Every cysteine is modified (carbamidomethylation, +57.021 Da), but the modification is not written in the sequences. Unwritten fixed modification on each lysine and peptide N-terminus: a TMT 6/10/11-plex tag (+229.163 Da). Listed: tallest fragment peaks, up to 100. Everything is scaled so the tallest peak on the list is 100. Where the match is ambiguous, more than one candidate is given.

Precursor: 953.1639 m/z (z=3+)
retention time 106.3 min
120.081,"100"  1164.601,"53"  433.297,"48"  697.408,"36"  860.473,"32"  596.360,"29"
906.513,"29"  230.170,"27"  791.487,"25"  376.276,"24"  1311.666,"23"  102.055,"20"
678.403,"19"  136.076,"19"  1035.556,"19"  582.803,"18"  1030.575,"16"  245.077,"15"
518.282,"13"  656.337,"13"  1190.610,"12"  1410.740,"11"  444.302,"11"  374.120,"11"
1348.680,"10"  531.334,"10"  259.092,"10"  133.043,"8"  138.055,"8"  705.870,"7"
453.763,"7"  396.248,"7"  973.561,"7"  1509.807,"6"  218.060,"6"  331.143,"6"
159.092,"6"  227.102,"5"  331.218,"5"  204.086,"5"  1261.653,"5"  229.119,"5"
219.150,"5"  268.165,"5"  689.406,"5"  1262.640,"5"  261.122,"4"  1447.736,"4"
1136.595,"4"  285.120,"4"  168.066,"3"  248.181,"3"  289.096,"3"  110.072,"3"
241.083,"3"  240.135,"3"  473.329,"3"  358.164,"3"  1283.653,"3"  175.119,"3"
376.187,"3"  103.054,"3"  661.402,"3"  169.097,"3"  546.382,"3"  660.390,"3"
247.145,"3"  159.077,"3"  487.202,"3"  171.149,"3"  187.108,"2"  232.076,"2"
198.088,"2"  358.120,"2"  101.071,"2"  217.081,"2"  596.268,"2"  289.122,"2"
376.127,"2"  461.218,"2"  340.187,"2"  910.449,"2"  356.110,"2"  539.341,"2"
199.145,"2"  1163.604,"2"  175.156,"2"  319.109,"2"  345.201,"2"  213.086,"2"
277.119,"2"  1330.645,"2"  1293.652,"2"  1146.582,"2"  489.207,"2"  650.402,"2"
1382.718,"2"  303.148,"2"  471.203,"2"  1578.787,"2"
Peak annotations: 376.28 -> y1 +K; 433.30 -> y2 +G; 596.36 -> y3 +Y; 697.41 -> y4 +T; 860.47 -> y5 +Y; 973.56 -> y6 +L; 1030.58 -> y7 +G; 1190.61 -> y8 +C; 1261.65 -> y9 +A; 1348.68 -> y10 +S; 1447.74 -> y11 +V; 331.22 -> b1 +T; 444.30 -> b2 +I; 531.33 -> b3 +S; 678.40 -> b4 +F; 791.49 -> b5 +L; 906.51 -> b6 +D; 1035.56 -> b7 +E; 1164.60 -> b8 +E; 1311.67 -> b9 +F; 1410.74 -> b10 +V; 1509.81 -> b11 +V; 660.39 -> b4-H2O; 1146.58 -> b8-H2O; 1293.65 -> b9-H2O; 159.08 -> int SA; 169.10 -> int VS-H2O; 171.15 -> int VV-CO; 187.11 -> int VS; 199.15 -> int VV; 217.08 -> int DE-CO; 218.06 -> int CG; 219.15 -> int FV-CO; 229.12 -> int LD; 232.08 -> int AC; 241.08 -> int EE-H2O; 245.08 -> int DE; 247.15 -> int FV; 259.09 -> int EE; 277.12 -> int EF; 289.10 -> int ACG; 319.11 -> int SAC; 331.14 -> int CGL; 356.11 -> int DEE-H2O; 358.16 -> int LDE; 374.12 -> int DEE; 376.13 -> int SACG; 376.19 -> int FLD; 487.20 -> int LDEE; 102.06 -> Imm-E; 120.08 -> Imm-F; 133.04 -> Imm-C(cam); 136.08 -> Imm-Y; 230.17 -> tag ion
Candidate: TISFLDEEFVVSACGLYTYGK
Probability: 0.99
Alternatives: none
PTMs: only the fixed ones | Chemical formula: C126[13C]8H203N25[15N]2O39S | Monoisotopic mass: 2856.4661 Da | Cleavages seen: 20 of 20 | Precursor neutral mass: 2856.470 Da

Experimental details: Sample organism: Canis lupus. The sample: material: serum. Protease used: trypsin. The instrument used was Q Exactive.